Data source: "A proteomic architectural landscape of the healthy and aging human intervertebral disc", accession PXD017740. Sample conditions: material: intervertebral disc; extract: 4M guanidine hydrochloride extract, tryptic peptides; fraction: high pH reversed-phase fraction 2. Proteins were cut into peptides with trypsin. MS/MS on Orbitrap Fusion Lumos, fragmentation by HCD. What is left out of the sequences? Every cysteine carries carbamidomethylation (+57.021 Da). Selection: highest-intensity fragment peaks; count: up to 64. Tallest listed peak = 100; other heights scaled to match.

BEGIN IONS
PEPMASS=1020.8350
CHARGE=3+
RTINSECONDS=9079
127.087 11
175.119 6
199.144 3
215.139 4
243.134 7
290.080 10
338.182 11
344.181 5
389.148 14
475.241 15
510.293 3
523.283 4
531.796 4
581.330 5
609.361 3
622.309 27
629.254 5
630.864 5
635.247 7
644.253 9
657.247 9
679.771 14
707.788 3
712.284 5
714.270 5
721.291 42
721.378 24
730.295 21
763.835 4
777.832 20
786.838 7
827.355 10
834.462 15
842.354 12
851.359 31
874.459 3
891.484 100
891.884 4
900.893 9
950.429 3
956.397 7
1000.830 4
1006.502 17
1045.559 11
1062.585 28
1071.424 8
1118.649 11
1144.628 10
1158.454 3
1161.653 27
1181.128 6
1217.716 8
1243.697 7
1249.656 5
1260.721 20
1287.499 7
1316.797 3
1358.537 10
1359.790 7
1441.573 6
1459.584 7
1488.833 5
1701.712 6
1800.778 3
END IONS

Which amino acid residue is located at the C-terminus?
Arginine (R)

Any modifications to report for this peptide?
Yes, specifically carbamylation on K19.

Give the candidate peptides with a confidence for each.
CEVMHGIEDSEATLEVVVK[+43.0058]GIVFHYR
ID confidence: highly likely
Could also be: -

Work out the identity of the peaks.
891.484 y7 | 721.291 b13-H2O 2+ | 851.359 b15 2+ | 1062.585 y8 | 622.309 y4 | 1161.653 y9 | 721.378 y5 | 730.295 b13 2+ | 1260.721 y10 | 777.832 b14-H2O 2+ | 475.241 y3 | 834.462 y6 | 389.148 b3 | 679.771 b12 2+ | 842.354 b15-H2O 2+ | 1045.559 y8-NH3 | 338.182 y2 | 1358.537 b12 | 827.355 b7 | 1144.628 y9-NH3 | 290.080 b2 | 900.893 b16 2+ | 644.253 b11 2+ | 657.247 b5 | 1071.424 b9 | 1243.697 y10-NH3 | 1287.499 b11 | 243.134 IE internal | 956.397 b8 | 635.247 b11-H2O 2+ | 1359.790 y11 | 1459.584 b13 | 786.838 b14 2+ | 1441.573 b13-H2O | 175.119 y1 | 1701.712 b15 | 344.181 TLE internal | 629.254 a5 | 630.864 y10 2+ | 581.330 y9 2+ | 714.270 b6 | 1488.833 y12 | 531.796 y8 2+ | 523.283 y8-NH3 2+ | 891.884 b16-H2O 2+ | 215.139 TL internal | 950.429 b17 2+ | 1158.454 b10 | 1800.778 b16 | 874.459 y7-NH3 | 199.144 VV internal

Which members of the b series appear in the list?
b2, b3, b5, b6, b7, b8, b9, b10, b11, b12, b13, b14, b15, b16 and b17.

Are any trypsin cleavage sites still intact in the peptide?
None present.

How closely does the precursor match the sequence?
Error in ppm: -0.4 (calculated m/z 1020.8354).

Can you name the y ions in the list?
y1, y2, y3, y4, y5, y6, y7, y8, y9, y10, y11 and y12.